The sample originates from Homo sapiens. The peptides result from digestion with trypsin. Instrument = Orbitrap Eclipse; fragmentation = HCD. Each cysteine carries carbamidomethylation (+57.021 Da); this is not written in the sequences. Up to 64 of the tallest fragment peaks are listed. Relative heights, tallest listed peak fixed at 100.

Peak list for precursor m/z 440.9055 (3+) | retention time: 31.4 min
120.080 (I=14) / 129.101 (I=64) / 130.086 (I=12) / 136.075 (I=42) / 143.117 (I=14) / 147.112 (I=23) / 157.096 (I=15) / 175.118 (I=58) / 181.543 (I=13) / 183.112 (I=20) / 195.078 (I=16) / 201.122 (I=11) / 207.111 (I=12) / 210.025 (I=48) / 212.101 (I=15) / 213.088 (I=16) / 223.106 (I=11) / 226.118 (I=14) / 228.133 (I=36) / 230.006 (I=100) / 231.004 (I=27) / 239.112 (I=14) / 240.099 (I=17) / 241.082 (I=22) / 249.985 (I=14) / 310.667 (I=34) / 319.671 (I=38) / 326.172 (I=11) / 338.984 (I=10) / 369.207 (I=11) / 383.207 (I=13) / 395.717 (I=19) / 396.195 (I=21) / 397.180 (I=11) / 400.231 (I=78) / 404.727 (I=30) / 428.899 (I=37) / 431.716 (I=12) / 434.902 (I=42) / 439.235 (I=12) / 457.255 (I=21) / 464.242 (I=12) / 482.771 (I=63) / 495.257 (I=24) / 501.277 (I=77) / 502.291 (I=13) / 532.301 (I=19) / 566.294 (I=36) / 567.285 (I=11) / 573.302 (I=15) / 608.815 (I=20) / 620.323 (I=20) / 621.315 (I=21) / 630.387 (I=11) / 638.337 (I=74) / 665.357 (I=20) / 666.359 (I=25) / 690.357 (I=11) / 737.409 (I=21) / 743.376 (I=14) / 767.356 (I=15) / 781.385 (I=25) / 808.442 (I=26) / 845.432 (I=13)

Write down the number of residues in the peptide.
Residue count: 12.

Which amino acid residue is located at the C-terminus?
Arginine, i.e. R.

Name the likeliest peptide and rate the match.
QEVGVAVHTPQR, 0.99

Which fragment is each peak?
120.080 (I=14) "unknown" / 129.101 (I=64) "internal-VG-CO" / 130.086 (I=12) "unknown" / 136.075 (I=42) "unknown" / 143.117 (I=14) "unknown" / 147.112 (I=23) "unknown" / 157.096 (I=15) "internal-VG" / 175.118 (I=58) "y1" / 181.543 (I=13) "unknown" / 183.112 (I=20) "unknown" / 195.078 (I=16) "unknown" / 201.122 (I=11) "unknown" / 207.111 (I=12) "unknown" / 210.025 (I=48) "unknown" / 212.101 (I=15) "unknown" / 213.088 (I=16) "unknown" / 223.106 (I=11) "unknown" / 226.118 (I=14) "internal-PQ" / 228.133 (I=36) "internal-GVA" / 230.006 (I=100) "unknown" / 231.004 (I=27) "unknown" / 239.112 (I=14) "internal-HT" / 240.099 (I=17) "b2-H2O" / 241.082 (I=22) "b2-NH3" / 249.985 (I=14) "unknown" / 310.667 (I=34) "y5-H2O²⁺" / 319.671 (I=38) "y5²⁺" / 326.172 (I=11) "unknown" / 338.984 (I=10) "unknown" / 369.207 (I=11) "y6²⁺" / 383.207 (I=13) "y3-NH3" / 395.717 (I=19) "y7-H2O²⁺" / 396.195 (I=21) "unknown" / 397.180 (I=11) "unknown" / 400.231 (I=78) "y3" / 404.727 (I=30) "y7²⁺" / 428.899 (I=37) "unknown" / 431.716 (I=12) "unknown" / 434.902 (I=42) "precursor-H2O³⁺" / 439.235 (I=12) "unknown" / 457.255 (I=21) "unknown" / 464.242 (I=12) "unknown" / 482.771 (I=63) "y9²⁺" / 495.257 (I=24) "b5-H2O" / 501.277 (I=77) "y4" / 502.291 (I=13) "unknown" / 532.301 (I=19) "y10²⁺" / 566.294 (I=36) "b6-H2O" / 567.285 (I=11) "b6-NH3" / 573.302 (I=15) "unknown" / 608.815 (I=20) "unknown" / 620.323 (I=20) "y5-H2O" / 621.315 (I=21) "y5-NH3" / 630.387 (I=11) "unknown" / 638.337 (I=74) "y5" / 665.357 (I=20) "b7-H2O" / 666.359 (I=25) "unknown" / 690.357 (I=11) "unknown" / 737.409 (I=21) "y6" / 743.376 (I=14) "unknown" / 767.356 (I=15) "unknown" / 781.385 (I=25) "unknown" / 808.442 (I=26) "y7" / 845.432 (I=13) "unknown"

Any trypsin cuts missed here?
None.

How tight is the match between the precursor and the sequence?
Theory gives m/z 440.9055; the error is then +0.1 ppm.